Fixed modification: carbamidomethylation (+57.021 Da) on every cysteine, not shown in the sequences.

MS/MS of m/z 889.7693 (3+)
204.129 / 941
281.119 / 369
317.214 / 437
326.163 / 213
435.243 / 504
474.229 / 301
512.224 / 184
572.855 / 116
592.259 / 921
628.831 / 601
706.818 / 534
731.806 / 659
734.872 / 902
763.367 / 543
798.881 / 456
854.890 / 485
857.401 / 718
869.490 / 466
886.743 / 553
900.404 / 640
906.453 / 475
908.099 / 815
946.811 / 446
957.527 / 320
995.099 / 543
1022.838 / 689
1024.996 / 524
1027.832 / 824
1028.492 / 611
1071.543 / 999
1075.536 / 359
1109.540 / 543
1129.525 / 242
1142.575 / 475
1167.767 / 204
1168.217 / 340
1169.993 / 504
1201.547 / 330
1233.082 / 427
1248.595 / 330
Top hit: NAAYLHICEGAPDLADSPNNNLIGK (fairly confident)
Molecular formula: C114H179N33O39S
Theoretical neutral mass: 2666.2759 Da
Precursor error: +3.8 ppm
Share of listed intensity explained: 29%
Backbone bonds with an ion: 6 of 24
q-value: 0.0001
Stretches of unproven order: N1-G10, A11-D13, D16-S17, P18-L22, I23-K25
Fragment matches:
204.129 / 941 <?>
281.119 / 369 <?>
317.214 / 437 <y3>
326.163 / 213 <?>
435.243 / 504 <y8^2>
474.229 / 301 <?>
512.224 / 184 <?>
572.855 / 116 <?>
592.259 / 921 <b11-NH3^2>
628.831 / 601 <?>
706.818 / 534 <b13^2>
731.806 / 659 <?>
734.872 / 902 <?>
763.367 / 543 <b14^2>
798.881 / 456 <b15^2>
854.890 / 485 <?>
857.401 / 718 <?>
869.490 / 466 <y8>
886.743 / 553 <?>
900.404 / 640 <?>
906.453 / 475 <?>
908.099 / 815 <?>
946.811 / 446 <?>
957.527 / 320 <?>
995.099 / 543 <?>
1022.838 / 689 <?>
1024.996 / 524 <?>
1027.832 / 824 <?>
1028.492 / 611 <?>
1071.543 / 999 <y10>
1075.536 / 359 <?>
1109.540 / 543 <?>
1129.525 / 242 <b10>
1142.575 / 475 <y11>
1167.767 / 204 <?>
1168.217 / 340 <?>
1169.993 / 504 <?>
1201.547 / 330 <?>
1233.082 / 427 <y23-NH3^2>
1248.595 / 330 <?>

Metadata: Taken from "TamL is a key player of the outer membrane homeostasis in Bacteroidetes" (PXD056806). The sample under study is from Flavobacterium johnsoniae. Conditions of this sample: medium: CYE medium. Proteins were cut into peptides with trypsin. Tandem mass spectra were obtained on timsTOF Pro.